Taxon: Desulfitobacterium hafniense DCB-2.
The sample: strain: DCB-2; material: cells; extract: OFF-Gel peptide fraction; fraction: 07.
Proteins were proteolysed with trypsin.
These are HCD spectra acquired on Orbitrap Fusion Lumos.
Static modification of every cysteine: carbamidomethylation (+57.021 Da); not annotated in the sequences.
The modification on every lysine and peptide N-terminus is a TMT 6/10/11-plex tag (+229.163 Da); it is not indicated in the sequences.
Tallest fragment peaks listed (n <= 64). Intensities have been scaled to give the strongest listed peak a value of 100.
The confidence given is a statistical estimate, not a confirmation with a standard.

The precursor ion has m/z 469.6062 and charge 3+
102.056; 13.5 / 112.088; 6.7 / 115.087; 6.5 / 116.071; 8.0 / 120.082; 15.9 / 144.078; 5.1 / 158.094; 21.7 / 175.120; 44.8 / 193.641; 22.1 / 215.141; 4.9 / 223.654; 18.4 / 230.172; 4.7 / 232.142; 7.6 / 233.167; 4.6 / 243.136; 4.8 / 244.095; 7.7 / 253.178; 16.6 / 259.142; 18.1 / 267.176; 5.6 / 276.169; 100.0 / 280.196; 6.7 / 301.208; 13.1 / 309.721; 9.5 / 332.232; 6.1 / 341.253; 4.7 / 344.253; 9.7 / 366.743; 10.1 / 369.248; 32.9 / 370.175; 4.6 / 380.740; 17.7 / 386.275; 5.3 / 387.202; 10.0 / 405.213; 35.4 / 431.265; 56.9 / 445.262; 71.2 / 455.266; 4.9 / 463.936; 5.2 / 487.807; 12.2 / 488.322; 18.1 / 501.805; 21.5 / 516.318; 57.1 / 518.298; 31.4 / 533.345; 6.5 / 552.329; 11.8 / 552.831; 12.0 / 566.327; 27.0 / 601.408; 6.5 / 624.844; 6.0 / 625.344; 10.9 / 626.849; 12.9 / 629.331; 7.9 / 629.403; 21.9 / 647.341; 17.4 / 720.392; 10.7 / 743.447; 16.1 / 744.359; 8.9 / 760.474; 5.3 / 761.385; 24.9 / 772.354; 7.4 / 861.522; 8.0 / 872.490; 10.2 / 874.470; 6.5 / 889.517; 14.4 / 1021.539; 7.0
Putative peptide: RFINELETR
Posterior probability: 99%
PTMs: only the fixed ones | Explained intensity: 68% | Residues the ladder does not order: none
Peaks accounted for:
| m/z | ion |
|---|---|
| 175.12 | y1 +R |
| 276.17 | y2 +T |
| 405.21 | y3 +E |
| 518.30 | y4 +L |
| 647.34 | y5 +E |
| 761.39 | y6 +N |
| 874.47 | y7 +I |
| 1021.54 | y8 +F |
| 386.28 | b1 +R |
| 193.64 | b1++ |
| 533.35 | b2 +F |
| 267.18 | b2++ |
| 760.47 | b4 +IN |
| 380.74 | b4++ |
| 889.52 | b5 +E |
| 445.26 | b5++ |
| 501.81 | b6++ +L |
| 566.33 | b7++ +E |
| 158.09 | y1-NH3 |
| 259.14 | y2-NH3 |
| 387.20 | y3-H2O |
| 629.33 | y5-H2O |
| 744.36 | y6-NH3 |
| 516.32 | b2-NH3 |
| 629.40 | b3-NH3 |
| 743.45 | b4-NH3 |
| 872.49 | b5-NH3 |
| 861.52 | a5 |
| 463.94 | precursor-NH3+++ |
| 215.14 | int(EL-CO) |
| 243.14 | int(EL) |
| 244.10 | int(NE) |
| 102.06 | immonium E |
| 112.09 | immonium R-NH3 |
| 120.08 | immonium F |
| 230.17 | whole tag |